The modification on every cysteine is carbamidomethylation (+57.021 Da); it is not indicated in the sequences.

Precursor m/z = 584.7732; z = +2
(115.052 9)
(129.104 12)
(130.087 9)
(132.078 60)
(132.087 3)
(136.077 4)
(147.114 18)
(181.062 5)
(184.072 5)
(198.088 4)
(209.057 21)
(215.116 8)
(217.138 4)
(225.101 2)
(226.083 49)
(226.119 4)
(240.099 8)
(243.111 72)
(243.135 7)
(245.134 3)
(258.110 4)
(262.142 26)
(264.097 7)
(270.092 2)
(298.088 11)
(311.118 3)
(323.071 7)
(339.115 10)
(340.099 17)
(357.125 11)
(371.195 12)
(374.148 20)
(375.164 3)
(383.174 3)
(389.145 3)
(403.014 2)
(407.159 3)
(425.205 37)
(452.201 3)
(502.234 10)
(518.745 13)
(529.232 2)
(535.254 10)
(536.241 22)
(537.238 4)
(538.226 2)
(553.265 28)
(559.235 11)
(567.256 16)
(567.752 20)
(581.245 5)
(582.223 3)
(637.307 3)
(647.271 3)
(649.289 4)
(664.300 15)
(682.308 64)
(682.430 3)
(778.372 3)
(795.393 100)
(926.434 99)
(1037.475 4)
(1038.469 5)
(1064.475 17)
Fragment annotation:
| m/z | ion |
|---|---|
| 129.104 | y(1)-H2O |
| 130.087 | y(1)-NH3 |
| 136.077 | imm(Y) |
| 147.114 | y(1) |
| 215.116 | a(2) |
| 217.138 | int ML-CO |
| 225.101 | b(2)-H2O |
| 226.083 | b(2)-NH3 |
| 240.099 | int EQ-H2O |
| 243.111 | b(2) |
| 243.135 | int LE |
| 245.134 | int ML |
| 258.110 | int EQ |
| 262.142 | y(2) |
| 357.125 | b(3)-NH3 |
| 371.195 | int LEQ |
| 374.148 | b(3) |
| 407.159 | int QYD |
| 425.205 | y(3) |
| 502.234 | int QMLE |
| 518.745 | y(8)-H2O++ |
| 535.254 | y(4)-H2O |
| 536.241 | y(4)-NH3 |
| 553.265 | y(4) |
| 664.300 | y(5)-H2O |
| 682.308 | y(5) |
| 778.372 | y(6)-NH3 |
| 795.393 | y(6) |
| 926.434 | y(7) |
| 1037.475 | y(8)-NH3 |
Possible peptides:
1. NQMLEQYDK, probability 0.99
Modifications: none; Monoisotopic mass: 1167.5230 Da; Precursor mass error: +7.5 ppm; Matched intensity: 71%; Backbone bonds with an ion: 7 of 8; Organism: Homo sapiens; Measured neutral mass: 1167.532 Da; Order not fixed by the main ion series: N1-Q2

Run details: Species of origin: Homo sapiens. Fragment ions were generated by HCD.